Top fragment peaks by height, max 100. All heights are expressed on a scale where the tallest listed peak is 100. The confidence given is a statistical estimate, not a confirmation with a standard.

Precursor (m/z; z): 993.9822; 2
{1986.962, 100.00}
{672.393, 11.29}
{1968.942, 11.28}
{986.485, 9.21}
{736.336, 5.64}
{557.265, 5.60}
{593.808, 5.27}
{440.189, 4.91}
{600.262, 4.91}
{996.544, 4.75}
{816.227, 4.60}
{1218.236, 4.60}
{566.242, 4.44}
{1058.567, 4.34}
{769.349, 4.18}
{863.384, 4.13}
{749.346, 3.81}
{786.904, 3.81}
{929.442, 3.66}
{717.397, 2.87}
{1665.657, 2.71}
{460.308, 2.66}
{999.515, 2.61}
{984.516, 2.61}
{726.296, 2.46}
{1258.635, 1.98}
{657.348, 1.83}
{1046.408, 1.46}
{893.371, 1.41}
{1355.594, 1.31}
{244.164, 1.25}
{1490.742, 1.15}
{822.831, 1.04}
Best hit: EGGGAVEEEAKEEISEVPK
ID confidence: very likely
Molecular formula: C83H135N21O35
Mass error: +3.5 ppm
Intensity explained: 16%
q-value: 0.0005
Taxon: Mus musculus
Neutral mass: 1985.950 Da
Stretches of unproven order: G2-E7, E9-A10, K11-E13, I14-V17, P18-K19
Fragment matches:
| m/z | ion |
|---|---|
| 244.164 | y2 |
| 672.393 | y6 |
| 1058.567 | y9 |
| 1258.635 | y11 |
| 929.442 | y18++ |
| 600.262 | b7 |
| 749.346 | b15-H2O++ |
| 863.384 | b17-H2O++ |

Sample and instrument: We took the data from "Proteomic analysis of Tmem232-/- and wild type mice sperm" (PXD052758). Sample origin: Mus musculus. Conditions of this sample: material: sperm from caudal epididymis; time: 8 weeks old; multiplexed genotypes: Tmem232 knockout and wild type. The digest was prepared with trypsin. Instrument of acquisition: timsTOF Pro. Peaks come from MaxQuant's processed lists, in which most multiply charged fragments are given as 1+.